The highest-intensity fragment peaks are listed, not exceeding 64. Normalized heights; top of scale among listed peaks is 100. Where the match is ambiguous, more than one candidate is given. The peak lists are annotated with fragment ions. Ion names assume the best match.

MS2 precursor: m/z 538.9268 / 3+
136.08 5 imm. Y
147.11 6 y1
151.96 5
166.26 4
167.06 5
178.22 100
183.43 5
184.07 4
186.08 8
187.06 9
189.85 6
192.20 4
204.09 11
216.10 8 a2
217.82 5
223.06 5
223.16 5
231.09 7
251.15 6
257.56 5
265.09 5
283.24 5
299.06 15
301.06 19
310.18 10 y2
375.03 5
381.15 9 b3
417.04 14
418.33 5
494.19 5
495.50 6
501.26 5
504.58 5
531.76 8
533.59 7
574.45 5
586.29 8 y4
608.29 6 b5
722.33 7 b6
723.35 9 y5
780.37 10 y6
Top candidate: NEHINNIGHFEYK
Posterior probability: 99%
Matched intensity: 21%; Cleavages seen: 8 of 12; Taxon: Plasmodium berghei; Observed mass: 1613.759 Da; Order taken from the database: N1-H3, I4-N5, F10-E11

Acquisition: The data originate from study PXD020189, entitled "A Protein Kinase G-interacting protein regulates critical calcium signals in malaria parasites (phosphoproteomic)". Sample species: Plasmodium berghei ANKA. Sample conditions: strain: ANKA. enzyme=trypsin. MS/MS acquired on Orbitrap Fusion Lumos.